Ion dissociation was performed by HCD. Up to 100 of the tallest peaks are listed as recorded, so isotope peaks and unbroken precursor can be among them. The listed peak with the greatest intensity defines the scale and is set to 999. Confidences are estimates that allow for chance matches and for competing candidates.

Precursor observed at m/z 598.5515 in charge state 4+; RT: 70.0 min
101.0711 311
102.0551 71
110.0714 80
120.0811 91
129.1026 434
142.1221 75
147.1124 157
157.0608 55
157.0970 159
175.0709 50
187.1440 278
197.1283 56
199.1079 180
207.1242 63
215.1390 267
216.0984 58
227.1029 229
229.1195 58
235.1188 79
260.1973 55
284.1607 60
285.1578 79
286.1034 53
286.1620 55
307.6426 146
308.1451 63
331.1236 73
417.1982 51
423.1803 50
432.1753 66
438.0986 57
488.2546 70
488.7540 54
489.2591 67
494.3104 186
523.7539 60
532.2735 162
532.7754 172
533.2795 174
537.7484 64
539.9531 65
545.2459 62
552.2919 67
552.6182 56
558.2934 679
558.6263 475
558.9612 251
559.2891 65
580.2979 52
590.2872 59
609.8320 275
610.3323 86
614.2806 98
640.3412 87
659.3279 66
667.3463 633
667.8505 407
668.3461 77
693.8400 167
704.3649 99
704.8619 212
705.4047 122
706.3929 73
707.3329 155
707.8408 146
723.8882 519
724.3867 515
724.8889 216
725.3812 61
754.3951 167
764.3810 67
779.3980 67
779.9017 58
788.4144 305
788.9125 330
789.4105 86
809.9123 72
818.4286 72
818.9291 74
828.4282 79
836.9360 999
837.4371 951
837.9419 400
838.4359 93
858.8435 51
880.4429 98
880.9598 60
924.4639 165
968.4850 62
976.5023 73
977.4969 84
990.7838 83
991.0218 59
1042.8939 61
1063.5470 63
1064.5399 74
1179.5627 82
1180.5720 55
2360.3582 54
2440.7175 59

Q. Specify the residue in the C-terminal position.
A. Lysine, written K.

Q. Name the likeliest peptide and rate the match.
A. LTSDQSSPEIDEDRIPNPHLK, 99%

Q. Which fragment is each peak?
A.
m/z 101.0711: imm Q
m/z 102.0551: imm E
m/z 110.0714: imm H
m/z 129.1026: y1-H2O
m/z 147.1124: y1
m/z 157.0608: SS-H2O internal
m/z 175.0709: SS internal
m/z 187.1440: a2
m/z 197.1283: b2-H2O
m/z 199.1079: PE-CO internal
m/z 207.1242: PH-CO internal
m/z 215.1390: b2
m/z 216.0984: QS internal
m/z 227.1029: PE internal
m/z 229.1195: ID internal
m/z 235.1188: PH internal
m/z 260.1973: y2
m/z 284.1607: b3-H2O
m/z 331.1236: SDQ internal
m/z 417.1982: b4
m/z 432.1753: TSDQ internal
m/z 494.3104: y4
m/z 558.2934: y14³⁺
m/z 558.6263: y14³⁺ iso1
m/z 558.9612: y14³⁺ iso2
m/z 609.8320: y10²⁺
m/z 610.3323: y10²⁺ iso1
m/z 614.2806: b6-H2O
m/z 667.3463: y11²⁺
m/z 667.8505: y11²⁺ iso1
m/z 668.3461: y11²⁺ iso2
m/z 705.4047: y6
m/z 723.8882: y12²⁺
m/z 724.3867: y12²⁺ iso1
m/z 724.8889: y12²⁺ iso2
m/z 779.3980: y13-H2O²⁺
m/z 779.9017: y13-H2O²⁺ iso1
m/z 788.4144: y13²⁺
m/z 788.9125: y13²⁺ iso1
m/z 789.4105: y13²⁺ iso2
m/z 828.4282: y14-NH3²⁺
m/z 836.9360: y14²⁺
m/z 837.4371: y14²⁺ iso1
m/z 837.9419: y14²⁺ iso2
m/z 838.4359: y14²⁺ iso3

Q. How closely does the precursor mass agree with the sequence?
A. With a calculated m/z of 598.5501, the error comes to +2.3 ppm.

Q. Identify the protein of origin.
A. Protein phosphatase 1 regulatory subunit 1A (PPP1R1A, Q13522), residues 41 to 61.

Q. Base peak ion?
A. The peak at m/z 836.9360 is the ion y14²⁺, which here means the last 14 residues (PEIDEDRIPNPHLK), charge 2+.

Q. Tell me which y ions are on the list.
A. y1, y2, y4, y6, y10, y11, y12, y13 and y14.